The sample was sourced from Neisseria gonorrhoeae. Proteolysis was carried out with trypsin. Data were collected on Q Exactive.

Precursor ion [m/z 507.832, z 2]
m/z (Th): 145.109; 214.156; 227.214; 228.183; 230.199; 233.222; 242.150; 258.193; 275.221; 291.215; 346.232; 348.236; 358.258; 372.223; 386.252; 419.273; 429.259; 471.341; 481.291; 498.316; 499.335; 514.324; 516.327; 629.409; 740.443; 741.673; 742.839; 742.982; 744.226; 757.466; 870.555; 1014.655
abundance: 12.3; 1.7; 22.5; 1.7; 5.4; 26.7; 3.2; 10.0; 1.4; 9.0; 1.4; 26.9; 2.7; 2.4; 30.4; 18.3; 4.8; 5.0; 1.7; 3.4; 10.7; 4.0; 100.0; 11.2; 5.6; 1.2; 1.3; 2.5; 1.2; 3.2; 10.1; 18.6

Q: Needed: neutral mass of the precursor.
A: From (m/z − 1.00728) × 2 we get 1013.649 Da.

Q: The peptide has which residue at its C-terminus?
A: K, that is, lysine.

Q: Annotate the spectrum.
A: [(291.215, "y1 +K(+144.10)"), (348.236, "y2 +G"), (419.273, "y3 +A"), (516.327, "y4 +P"), (629.409, "y5 +I"), (757.466, "y6 +Q"), (258.193, "b1 +(+144.10)-L"), (386.252, "b2 +Q"), (499.335, "b3 +I"), (498.316, "y4-18"), (740.443, "y6-17"), (230.199, "a1"), (358.258, "a2"), (471.341, "a3"), (1014.655, "precursor"), (214.156, "internal QI-28"), (242.150, "internal QI"), (145.109, "cleaved tag")]

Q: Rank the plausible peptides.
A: (+144.10)-LQIPAGK(+144.10)
Certainty: almost certain

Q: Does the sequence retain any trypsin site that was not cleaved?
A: There are none.

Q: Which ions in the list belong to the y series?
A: y1, y2, y3, y4, y5 and y6.